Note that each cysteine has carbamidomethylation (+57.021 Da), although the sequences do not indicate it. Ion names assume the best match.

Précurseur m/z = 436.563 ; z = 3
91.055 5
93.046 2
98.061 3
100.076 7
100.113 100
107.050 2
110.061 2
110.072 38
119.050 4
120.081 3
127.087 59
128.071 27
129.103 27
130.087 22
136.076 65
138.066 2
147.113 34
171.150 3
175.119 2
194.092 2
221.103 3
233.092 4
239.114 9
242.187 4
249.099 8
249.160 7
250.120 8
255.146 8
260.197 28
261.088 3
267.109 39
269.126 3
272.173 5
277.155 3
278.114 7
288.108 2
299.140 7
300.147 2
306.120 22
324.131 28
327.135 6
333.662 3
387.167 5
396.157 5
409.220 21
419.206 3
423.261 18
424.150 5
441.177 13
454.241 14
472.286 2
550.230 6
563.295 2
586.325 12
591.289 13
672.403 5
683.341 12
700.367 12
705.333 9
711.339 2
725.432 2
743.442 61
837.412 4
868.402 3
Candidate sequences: none found

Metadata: Protein digestion was performed with trypsin. MS2 spectra: HCD, acquired on Q Exactive HF.